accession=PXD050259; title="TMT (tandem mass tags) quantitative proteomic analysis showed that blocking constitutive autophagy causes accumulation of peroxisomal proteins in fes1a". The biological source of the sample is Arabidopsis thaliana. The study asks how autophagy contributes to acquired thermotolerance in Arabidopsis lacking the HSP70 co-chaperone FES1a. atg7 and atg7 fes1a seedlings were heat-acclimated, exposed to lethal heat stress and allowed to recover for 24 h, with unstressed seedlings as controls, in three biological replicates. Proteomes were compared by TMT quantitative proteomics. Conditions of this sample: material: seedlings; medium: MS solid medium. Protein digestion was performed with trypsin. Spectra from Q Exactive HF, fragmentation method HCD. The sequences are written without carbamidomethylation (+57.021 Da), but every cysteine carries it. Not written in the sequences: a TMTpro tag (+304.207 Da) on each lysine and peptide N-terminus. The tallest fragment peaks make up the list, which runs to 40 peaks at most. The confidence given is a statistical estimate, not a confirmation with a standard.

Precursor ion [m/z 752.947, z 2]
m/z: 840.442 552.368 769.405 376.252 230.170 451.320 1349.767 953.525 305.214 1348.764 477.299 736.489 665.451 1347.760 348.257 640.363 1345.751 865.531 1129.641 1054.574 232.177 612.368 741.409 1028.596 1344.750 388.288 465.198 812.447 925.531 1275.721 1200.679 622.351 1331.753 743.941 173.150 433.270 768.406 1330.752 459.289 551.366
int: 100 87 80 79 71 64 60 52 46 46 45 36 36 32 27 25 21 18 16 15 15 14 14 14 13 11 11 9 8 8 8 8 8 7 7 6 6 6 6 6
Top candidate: ATYEAITK
Estimated probability: 0.99
Modifications: only the fixed ones; Monoisotopic mass: 1503.8794 Da; Intensity explained: 72%; Cleavages seen: 7 of 7; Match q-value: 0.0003; Protein match: Aconitate hydratase 1 (ACO1, Q42560); Protein positions: 615-622
Peak annotations:
840.442	b5
552.368	y2
769.405	b4
376.252	b1
451.320	y1
953.525	b6
305.214	tag ion
477.299	b2
736.489	y4
665.451	y3
348.257	a1
640.363	b3
865.531	y5
1129.641	y7
1054.574	b7
612.368	a3
741.409	a4
1028.596	y6
465.198	internal TYEA
812.447	a5
925.531	a6
622.351	b3-H2O
743.941	prec-H2O 2+
433.270	y5 2+
459.289	b2-H2O